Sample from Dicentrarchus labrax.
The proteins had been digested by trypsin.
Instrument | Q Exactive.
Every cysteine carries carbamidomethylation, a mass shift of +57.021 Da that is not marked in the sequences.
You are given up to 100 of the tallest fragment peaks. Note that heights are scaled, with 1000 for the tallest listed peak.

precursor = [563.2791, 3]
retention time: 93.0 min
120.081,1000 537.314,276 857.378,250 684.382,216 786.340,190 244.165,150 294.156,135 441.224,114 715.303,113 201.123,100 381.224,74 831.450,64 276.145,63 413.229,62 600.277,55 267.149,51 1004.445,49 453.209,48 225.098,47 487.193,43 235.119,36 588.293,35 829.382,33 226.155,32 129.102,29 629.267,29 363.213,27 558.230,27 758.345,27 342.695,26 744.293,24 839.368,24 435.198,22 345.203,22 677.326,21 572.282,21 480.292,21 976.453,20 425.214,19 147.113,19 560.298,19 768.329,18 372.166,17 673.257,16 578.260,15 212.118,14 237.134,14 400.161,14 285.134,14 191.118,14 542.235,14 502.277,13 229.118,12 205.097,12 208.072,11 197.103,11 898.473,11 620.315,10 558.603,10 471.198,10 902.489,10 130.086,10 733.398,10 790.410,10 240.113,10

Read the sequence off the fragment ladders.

In neutral form, the 3+ precursor at m/z 563.2791 has a mass of 1686.815 Da.

y fragments, read from the C-terminus, starting with one water and one proton (19.018):
y1 147.113: +128.095 = K
y2 244.165: +97.052 = P
y3 381.224: +137.059 = H
y4 480.292: +99.068 = V
y5 537.314: +57.022 = G
y6 684.382: +147.068 = F
y7 831.450: +147.068 = F
y8 902.489: +71.039 = A
Final y -> MH+: 785.33 = a gap of unknown composition

In the b series, reading runs from the N-terminus and begins at a proton (1.007):
b2 229.118: +228.111 = tentatively D + L/I, or E + V, or M + P, order unknown
b4 453.209: +224.091 = tentatively H + S, order unknown
b5 600.277: +147.068 = F
b6 715.303: +115.026 = D
b7 786.340: +71.037 = A
b8 857.378: +71.038 = A
b9 1004.445: +147.067 = F

Putting the steps together: <gap 228.111><gap 224.091>FDAAFFGVHPK. This is not a full sequence.

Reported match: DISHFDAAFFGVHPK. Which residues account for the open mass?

228.111: DI, 228.111 by calculation
224.091: SH, 224.091 by calculation
Calculated mass 1686.815 Da; observed 1686.815 Da.

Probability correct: 99%
Labelled peaks: 147.113 [y1], 244.165 [y2], 381.224 [y3], 191.118 [y3++], 480.292 [y4], 537.314 [y5], 684.382 [y6], 342.695 [y6++], 831.450 [y7], 902.489 [y8], 229.118 [b2], 453.209 [b4], 600.277 [b5], 715.303 [b6], 786.340 [b7], 857.378 [b8], 1004.445 [b9], 129.102 [y1-H2O], 130.086 [y1-NH3], 226.155 [y2-H2O], 363.213 [y3-H2O], 435.198 [b4-H2O], 768.329 [b7-H2O], 839.368 [b8-H2O], 201.123 [a2], 425.214 [a4], 572.282 [a5], 758.345 [a7], 829.382 [a8], 976.453 [a9], 197.103 [SH-CO internal], 205.097 [FG internal], 225.098 [SH internal], 235.119 [HP internal], 237.134 [VH internal], 285.134 [HF internal], 294.156 [GVH internal], 372.166 [SHF internal], 400.161 [HFD internal], 441.224 [FGVH internal], 471.198 [HFDA internal], 487.193 [SHFD internal], 120.081 [immonium F]